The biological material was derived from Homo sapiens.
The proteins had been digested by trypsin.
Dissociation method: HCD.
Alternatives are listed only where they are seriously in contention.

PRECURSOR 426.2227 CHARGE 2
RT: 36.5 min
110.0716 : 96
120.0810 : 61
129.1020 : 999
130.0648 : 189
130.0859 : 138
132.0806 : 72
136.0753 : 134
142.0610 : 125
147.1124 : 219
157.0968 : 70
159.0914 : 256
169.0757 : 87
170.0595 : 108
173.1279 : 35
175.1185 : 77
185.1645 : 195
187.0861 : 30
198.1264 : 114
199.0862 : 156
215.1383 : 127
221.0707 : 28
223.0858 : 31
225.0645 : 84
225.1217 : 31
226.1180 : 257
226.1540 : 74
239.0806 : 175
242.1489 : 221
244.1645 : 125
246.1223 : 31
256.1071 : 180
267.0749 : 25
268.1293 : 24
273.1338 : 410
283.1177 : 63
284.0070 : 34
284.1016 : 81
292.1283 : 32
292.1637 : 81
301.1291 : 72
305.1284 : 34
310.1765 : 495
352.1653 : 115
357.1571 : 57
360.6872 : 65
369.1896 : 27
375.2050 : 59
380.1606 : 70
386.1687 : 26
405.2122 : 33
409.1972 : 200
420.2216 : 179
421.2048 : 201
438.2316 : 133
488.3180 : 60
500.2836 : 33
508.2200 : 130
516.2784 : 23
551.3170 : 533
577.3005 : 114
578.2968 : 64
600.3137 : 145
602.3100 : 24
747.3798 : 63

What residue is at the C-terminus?
K, that is, lysine.

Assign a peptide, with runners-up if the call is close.
NWIQYK [95%]

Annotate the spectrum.
129.1020 (y1-H2O) | 130.0859 (y1-NH3) | 136.0753 (immonium Y) | 147.1124 (y1) | 159.0914 (immonium W) | 273.1338 (a2) | 283.1177 (b2-H2O) | 284.1016 (b2-NH3) | 292.1637 (y2-H2O) | 301.1291 (b2) | 310.1765 (y2) | 360.6872 (y5-NH3++) | 405.2122 (int. IQY) | 420.2216 (y3-H2O) | 421.2048 (y3-NH3) | 438.2316 (y3) | 551.3170 (y4)